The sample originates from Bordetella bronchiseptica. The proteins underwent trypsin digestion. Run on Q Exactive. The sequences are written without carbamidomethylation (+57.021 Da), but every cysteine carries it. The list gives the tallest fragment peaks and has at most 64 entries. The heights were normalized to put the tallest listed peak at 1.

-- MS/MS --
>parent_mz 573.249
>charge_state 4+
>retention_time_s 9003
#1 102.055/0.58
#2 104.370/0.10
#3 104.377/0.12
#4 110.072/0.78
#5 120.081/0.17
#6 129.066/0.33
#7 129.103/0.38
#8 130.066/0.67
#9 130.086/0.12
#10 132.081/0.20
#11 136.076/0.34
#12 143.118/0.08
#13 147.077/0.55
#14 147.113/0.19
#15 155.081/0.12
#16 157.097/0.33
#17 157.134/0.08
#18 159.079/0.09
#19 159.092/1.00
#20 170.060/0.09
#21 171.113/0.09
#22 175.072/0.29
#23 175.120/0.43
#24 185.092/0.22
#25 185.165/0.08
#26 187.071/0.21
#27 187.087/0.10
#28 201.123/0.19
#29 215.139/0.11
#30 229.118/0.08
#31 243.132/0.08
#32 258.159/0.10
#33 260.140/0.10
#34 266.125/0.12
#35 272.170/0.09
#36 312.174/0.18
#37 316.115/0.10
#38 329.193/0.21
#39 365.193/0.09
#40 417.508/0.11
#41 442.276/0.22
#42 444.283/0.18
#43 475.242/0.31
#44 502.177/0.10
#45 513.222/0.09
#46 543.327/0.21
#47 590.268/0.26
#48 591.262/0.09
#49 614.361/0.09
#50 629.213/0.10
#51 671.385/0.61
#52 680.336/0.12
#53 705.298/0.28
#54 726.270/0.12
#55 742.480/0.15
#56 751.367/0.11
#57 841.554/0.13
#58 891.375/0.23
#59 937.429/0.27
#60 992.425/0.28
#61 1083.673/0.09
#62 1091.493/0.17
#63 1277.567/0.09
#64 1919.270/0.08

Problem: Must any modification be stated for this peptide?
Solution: No, none.

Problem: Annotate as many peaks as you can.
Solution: 175.120 is y1 | 312.174 is y2 | 475.242 is y3 | 590.268 is y4 | 705.298 is y5 | 891.375 is y6 | 992.425 is y7 | 1091.493 is y8 | 1277.567 is y9 | 175.072 is b2 | 147.077 is a2 | 502.177 is int PSSDD | 110.072 is imm(H) | 136.076 is imm(Y) | 159.092 is imm(W)

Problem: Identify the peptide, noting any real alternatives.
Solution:
#1 SSPSSDDSHLWVTWDDYHR | 0.99

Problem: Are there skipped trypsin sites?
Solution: No missed sites.